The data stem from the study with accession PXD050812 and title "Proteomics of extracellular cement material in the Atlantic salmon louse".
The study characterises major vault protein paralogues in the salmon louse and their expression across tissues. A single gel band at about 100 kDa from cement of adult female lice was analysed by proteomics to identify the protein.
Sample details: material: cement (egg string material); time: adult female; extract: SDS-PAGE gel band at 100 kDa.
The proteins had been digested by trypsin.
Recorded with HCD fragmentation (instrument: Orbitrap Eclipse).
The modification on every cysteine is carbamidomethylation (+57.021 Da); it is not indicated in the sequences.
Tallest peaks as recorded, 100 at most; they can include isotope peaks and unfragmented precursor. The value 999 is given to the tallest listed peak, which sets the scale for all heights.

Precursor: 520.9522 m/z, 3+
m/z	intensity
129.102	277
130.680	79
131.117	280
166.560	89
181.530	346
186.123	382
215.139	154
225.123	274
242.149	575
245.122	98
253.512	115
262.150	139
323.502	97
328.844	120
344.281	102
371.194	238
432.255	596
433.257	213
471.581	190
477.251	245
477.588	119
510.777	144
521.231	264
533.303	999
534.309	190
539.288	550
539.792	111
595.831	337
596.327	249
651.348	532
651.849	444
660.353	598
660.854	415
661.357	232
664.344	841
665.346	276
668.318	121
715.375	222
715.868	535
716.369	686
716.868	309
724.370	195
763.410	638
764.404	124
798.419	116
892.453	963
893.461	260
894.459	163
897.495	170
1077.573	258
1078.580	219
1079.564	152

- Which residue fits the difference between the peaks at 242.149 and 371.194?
  The residue matching the gap of 129.045 is glutamate (E), residue mass 129.043.

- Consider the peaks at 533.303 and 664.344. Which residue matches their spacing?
  The residue matching the gap of 131.041 is methionine (M), residue mass 131.040.

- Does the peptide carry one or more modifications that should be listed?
  None.

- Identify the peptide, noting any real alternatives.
  IQEIGKEVMTGLSR, probability 99%

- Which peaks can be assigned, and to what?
  262.150 is y2; 432.255 is y4; 533.303 is y5; 664.344 is y6; 763.410 is y7; 892.453 is y8; 510.777 is y9 2+; 1077.573 is y10; 539.288 is y10 2+; 595.831 is y11 2+; 660.353 is y12 2+; 242.149 is b2; 371.194 is b3; 897.495 is b8; 245.122 is y2-NH3; 651.348 is y12-H2O 2+; 715.375 is y13-H2O 2+; 715.868 is y13-NH3 2+; 225.123 is b2-NH3; 186.123 is internal GK; 433.257 is y4 M+1; 534.309 is y5 M+1; 539.792 is y10 2+ M+1; 596.327 is y11 2+ M+1; 651.849 is y12-H2O 2+ M+1; 660.854 is y12 2+ M+1; 661.357 is y12 2+ M+2; 665.346 is y6 M+1; 716.369 is y13-NH3 2+ M+1; 716.868 is y13-NH3 2+ M+2; 893.461 is y8 M+1; 894.459 is y8 M+2; 1078.580 is y10 M+1